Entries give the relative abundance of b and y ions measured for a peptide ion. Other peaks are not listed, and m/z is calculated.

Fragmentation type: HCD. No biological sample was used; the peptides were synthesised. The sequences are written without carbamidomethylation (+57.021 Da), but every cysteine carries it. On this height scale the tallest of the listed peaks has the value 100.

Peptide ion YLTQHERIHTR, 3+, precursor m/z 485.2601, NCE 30
> 175.119/2 [y1]
> 277.155/5 [b2]
> 341.709/1 [y5^2]
> 406.230/3 [y6^2]
> 474.760/10 [y7^2]
> 538.789/11 [y8^2]
> 589.313/100 [y9^2]
> 589.807/53 [b9^2]
> 645.855/30 [y10^2]

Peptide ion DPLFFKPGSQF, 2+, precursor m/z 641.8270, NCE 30
> 166.086/16 [y1]
> 213.087/50 [b2]
> 294.145/3 [y2]
> 326.171/78 [b3]
> 381.177/1 [y3]
> 423.231/2 [b7^2]
> 473.239/24 [b4]
> 535.251/100 [y5]
> 559.287/2 [b10^2]
> 584.313/7 [y10^2]
> 620.308/8 [b5]
> 663.346/30 [y6]
> 810.414/63 [y7]
> 957.483/57 [y8]
> 989.509/2 [b9]
> 1070.567/16 [y9]
> 1117.568/3 [b10]

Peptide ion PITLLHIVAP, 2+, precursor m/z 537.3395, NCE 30
> 211.144/71 [b2]
> 286.176/50 [y3]
> 312.192/29 [b3]
> 338.213/55 [b6^2]
> 394.755/60 [b7^2]
> 425.276/21 [b4]
> 536.319/24 [y5]
> 538.360/26 [b5]
> 649.403/100 [y6]
> 675.419/81 [b6]
> 762.487/26 [y7]
> 788.503/74 [b7]
> 863.535/95 [y8]
> 976.619/19 [y9]

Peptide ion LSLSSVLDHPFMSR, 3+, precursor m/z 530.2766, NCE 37
> 175.119/7 [y1]
> 201.123/37 [b2]
> 262.151/4 [y2]
> 319.160/6 [y5^2]
> 387.689/14 [y6^2]
> 393.191/6 [y3]
> 445.203/7 [y7^2]
> 501.745/15 [y8^2]
> 540.260/10 [y4]
> 551.279/11 [y9^2]
> 594.795/15 [y10^2]
> 637.313/100 [y5]
> 638.311/55 [y11^2]
> 694.853/9 [y12^2]
> 738.369/7 [y13^2]
> 774.372/68 [y6]
> 889.398/32 [y7]
> 1002.483/30 [y8]
> 1101.551/6 [y9]
> 1188.583/6 [y10]
> 1275.615/8 [y11]

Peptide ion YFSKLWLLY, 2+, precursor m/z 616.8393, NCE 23
> 182.081/57 [y1]
> 295.165/54 [y2]
> 311.139/34 [b2]
> 398.171/3 [b3]
> 408.249/4 [y3]
> 469.760/19 [b7^2]
> 526.302/29 [b8^2]
> 535.308/1 [y8^2]
> 594.329/6 [y4]
> 639.350/9 [b5]
> 707.413/1 [y5]
> 825.429/15 [b6]
> 835.508/5 [y6]
> 922.540/94 [y7]
> 938.513/100 [b7]
> 1051.598/66 [b8]
> 1069.608/12 [y8]

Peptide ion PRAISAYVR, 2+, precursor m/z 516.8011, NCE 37
> 175.119/100 [y1]
> 254.161/36 [b2]
> 274.187/6 [y2]
> 298.679/3 [b6^2]
> 325.198/6 [b3]
> 380.211/2 [b7^2]
> 437.251/5 [y3]
> 438.282/4 [b4]
> 468.275/20 [y8^2]
> 508.288/52 [y4]
> 525.314/6 [b5]
> 595.320/37 [y5]
> 596.352/53 [b6]
> 708.404/27 [y6]
> 759.415/65 [b7]
> 779.441/84 [y7]
> 858.483/15 [b8]